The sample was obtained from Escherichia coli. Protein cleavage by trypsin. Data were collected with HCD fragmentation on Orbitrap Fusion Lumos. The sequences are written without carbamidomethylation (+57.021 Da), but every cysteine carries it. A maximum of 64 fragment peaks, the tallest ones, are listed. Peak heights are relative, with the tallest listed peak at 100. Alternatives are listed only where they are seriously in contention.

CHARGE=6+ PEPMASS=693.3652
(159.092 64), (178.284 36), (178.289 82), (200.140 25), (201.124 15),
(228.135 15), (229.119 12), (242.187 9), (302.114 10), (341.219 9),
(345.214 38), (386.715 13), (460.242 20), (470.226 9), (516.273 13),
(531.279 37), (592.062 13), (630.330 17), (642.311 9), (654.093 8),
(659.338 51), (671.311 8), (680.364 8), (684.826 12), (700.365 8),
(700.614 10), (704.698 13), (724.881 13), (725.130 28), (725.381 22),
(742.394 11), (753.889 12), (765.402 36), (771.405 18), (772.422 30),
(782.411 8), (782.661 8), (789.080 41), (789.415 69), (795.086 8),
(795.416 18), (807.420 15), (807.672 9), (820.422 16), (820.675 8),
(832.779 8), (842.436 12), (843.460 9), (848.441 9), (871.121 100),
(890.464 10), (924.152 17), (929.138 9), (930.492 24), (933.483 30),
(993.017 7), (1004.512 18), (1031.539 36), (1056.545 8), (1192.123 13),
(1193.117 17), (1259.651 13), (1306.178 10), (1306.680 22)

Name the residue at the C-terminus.
K (lysine).

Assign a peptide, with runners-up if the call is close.
* NIILAAHTTHDHIVHFYQLSALDWVDITSALQADPTK (confident)

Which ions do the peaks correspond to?
imm(W) 159.09
a2 200.14
internal-LS 201.12
b2 228.14
internal-LD 229.12
internal-DW 302.11
b3 341.22
y3 345.21
y7++ 386.72
y4 460.24
y10++ 516.27
y5 531.28
y12++ 630.33
y6-NH3 642.31
y6 659.34
b18+++ 704.70
b19+++ 742.39
b20+++ 771.41
y7 772.42
b21+++ 795.09
b21+++ M+1 795.42
b22+++ 832.78
y8 843.46
b23+++ 871.12
y9 930.49
b26+++ 1004.51
y10 1031.54
b18++ 1056.55
b21++ 1192.12
y12 1259.65
b23++ 1306.18
b12-H2O 1306.68

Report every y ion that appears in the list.
y3, y4, y5, y6, y7, y8, y9, y10 and y12.

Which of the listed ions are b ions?
b2, b3, b18, b19, b20, b21, b22, b23 and b26.

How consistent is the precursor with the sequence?
The m/z calculates to 693.3610, so the error is +6.0 ppm.

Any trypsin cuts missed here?
Missed cleavages: none.